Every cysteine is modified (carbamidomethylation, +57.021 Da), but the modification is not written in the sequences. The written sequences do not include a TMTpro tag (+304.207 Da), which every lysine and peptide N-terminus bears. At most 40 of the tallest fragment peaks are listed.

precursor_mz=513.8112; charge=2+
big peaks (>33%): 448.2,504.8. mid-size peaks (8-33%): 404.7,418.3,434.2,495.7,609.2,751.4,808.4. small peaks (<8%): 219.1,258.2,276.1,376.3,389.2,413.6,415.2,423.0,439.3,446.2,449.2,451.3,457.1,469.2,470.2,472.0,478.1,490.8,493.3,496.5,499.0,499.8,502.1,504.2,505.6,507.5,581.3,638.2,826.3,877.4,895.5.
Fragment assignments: 219.1 [y2]; 276.1 [y3]; 389.2 [y4]; 446.2 [y5]; 609.2 [y6]; 418.3 [b1]; 581.3 [b2]; 638.2 [b3]; 751.4 [b4]; 808.4 [b5]; 895.5 [b6]; 258.2 [y3-H2O]; 877.4 [b6-H2O]; 504.8 [p-H2O++]
Proposed peptide: IYGLGSL
Assignment confidence: firm
Other candidates: none
Modified residues: only the fixed ones
Chemical formula: C42[13C]7H80N8[15N]2O13
Calculated mass: 1025.6082 Da
Precursor mass error: -0.3 ppm
Intensity explained: 52%
Cleavages seen: 6 of 6
Precursor neutral mass: 1025.608 Da
Specificity: one end was not made by the enzyme
Residues the ladder does not order: none

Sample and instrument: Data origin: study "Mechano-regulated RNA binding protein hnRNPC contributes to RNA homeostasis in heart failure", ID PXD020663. The sample material stems from Homo sapiens. Proteins were proteolysed with trypsin. MS/MS on Orbitrap Fusion Lumos, fragmentation by CID. Fragments were measured at unit resolution, so match them within 0.5 m/z.